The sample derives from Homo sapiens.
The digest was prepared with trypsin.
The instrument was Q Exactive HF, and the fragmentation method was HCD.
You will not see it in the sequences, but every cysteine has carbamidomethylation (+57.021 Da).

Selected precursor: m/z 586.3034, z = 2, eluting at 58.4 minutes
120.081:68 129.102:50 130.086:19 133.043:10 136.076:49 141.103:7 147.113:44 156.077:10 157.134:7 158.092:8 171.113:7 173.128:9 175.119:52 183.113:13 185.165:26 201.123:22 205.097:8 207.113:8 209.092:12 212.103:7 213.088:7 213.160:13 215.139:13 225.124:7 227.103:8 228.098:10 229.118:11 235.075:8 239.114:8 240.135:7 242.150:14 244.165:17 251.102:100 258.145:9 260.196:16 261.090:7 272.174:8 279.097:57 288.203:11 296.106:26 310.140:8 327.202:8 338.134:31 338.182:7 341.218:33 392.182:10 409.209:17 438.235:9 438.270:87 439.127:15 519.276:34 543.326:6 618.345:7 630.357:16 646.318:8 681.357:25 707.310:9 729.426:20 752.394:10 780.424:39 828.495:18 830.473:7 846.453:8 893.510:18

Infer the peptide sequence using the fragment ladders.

Converting the precursor at m/z 586.3034 (2+) to neutral mass gives 1170.592 Da.

Here is the y series, read from the C-terminus and starting from water plus a proton (19.018):
y1 147.113: +128.095 = K
y2 244.165: +97.052 = P
y3 341.218: +97.053 = P
y4 438.270: +97.052 = P
y6 681.357: +243.087 = a gap (could be D + Q, or E + N, or G + W, in either order)
y7 780.424: +99.067 = V
y8 893.510: +113.086 = L/I
From: last y ion; to: whole peptide (MH+); difference: 278.09 = a gap (could be D + Y, or F + M, or M + M(+15.99), in either order)

Series: b; read from: N-terminus; start: a proton (1.007):
b2 279.097: +278.090 = a gap (could be D + Y, or F + M, or M + M(+15.99), in either order)
b3 392.182: +113.085 = L/I

Putting the steps together: (278.090 Da)LV(243.087 Da)PPPK. This is not a full sequence. I and L are not distinguished.

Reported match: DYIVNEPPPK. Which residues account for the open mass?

278.090 Da is DY, whose residues add up to 278.090.
243.087 Da is NE, whose residues add up to 243.086.
The peptide's calculated mass is 1170.592 Da.

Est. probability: 0.99
Ion assignments: a2+ = 251.102, y4+ = 438.270, b2+ = 279.097, y1-H2O+ = 129.102, immonium Y = 136.076, y1+ = 147.113, y7+ = 780.424, y3+ = 341.218, internal IV-CO = 185.165, y6+ = 681.357, y1-NH3+ = 130.086, y8+ = 893.510, y2+ = 244.165, internal IV = 213.160, internal EP-H2O = 209.092, b3+ = 392.182, internal EP = 227.103, internal IVN = 327.202, b2-H2O+ = 261.090